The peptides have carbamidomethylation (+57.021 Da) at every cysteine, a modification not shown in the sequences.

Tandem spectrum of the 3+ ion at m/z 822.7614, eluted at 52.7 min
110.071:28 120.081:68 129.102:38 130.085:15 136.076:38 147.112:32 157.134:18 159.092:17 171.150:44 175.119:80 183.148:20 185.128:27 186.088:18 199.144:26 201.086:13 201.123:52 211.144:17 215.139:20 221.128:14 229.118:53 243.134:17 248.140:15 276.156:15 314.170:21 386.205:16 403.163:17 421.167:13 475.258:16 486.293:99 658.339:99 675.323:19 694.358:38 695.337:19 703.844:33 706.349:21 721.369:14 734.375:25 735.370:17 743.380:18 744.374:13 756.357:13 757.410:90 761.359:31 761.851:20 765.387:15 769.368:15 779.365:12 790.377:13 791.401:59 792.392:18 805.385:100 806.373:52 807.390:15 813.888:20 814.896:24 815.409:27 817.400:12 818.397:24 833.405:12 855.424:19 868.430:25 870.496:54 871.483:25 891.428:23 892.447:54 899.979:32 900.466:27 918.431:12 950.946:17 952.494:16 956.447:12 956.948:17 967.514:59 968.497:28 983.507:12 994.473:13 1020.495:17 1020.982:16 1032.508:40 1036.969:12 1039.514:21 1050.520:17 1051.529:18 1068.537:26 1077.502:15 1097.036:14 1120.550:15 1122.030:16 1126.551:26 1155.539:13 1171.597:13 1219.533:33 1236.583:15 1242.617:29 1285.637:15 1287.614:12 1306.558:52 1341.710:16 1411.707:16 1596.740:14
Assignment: VVATCHSLVTLDDGQLVGDPLEK [very likely, 90%]
Modifications: only the fixed ones
Calculated mass: 2465.2472 Da
Precursor error: +6.2 ppm
Matched intensity: 35%
Backbone bonds with an ion: 15 of 22
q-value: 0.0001
Observed mass: 2465.262 Da
Annotation:
| m/z | ion |
|---|---|
| 658.339 | y6 |
| 486.293 | y4 |
| 757.410 | y7 |
| 791.401 | y15-NH3++ |
| 967.514 | b9 |
| 870.496 | y8 |
| 171.150 | a2 |
| 129.102 | y1-H2O |
| 899.979 | y17++ |
| 147.112 | y1 |
| 110.071 | H immonium |
| 968.497 | y18++ |
| 199.144 | b2 |
| 1068.537 | b10 |
| 868.430 | b8 |
| 706.349 | b13++ |
| 1039.514 | b20++ |
| 855.424 | b16++ |
| 1051.529 | b10-H2O iso1 |
| 1050.520 | b10-H2O |
| 475.258 | b9-H2O++ |
| 1411.707 | b13 |
| 1285.637 | y12 |
| 276.156 | y2 |
| 130.085 | y1-NH3 |
| 1596.740 | b15 |
| 790.377 | b15-NH3++ |
Likely co-fragmented peptide: AGDALVGHPDVPLVSFTGSTATAQR (3+, m/z 823.09): y1 175.119, y7 734.375, y9 892.447, b11 1032.508, y11 1126.551, b14 1341.710

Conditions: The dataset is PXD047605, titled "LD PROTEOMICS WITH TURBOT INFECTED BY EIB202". Sample origin: Scophthalmus maximus. Experimental condition: material: liver lipid droplets; time: 48 hours post-injection; treatment: PBS injection (control). Proteins were digested with trypsin. The peptide ions were fragmented by HCD; the mass spectrometer was Q Exactive HF.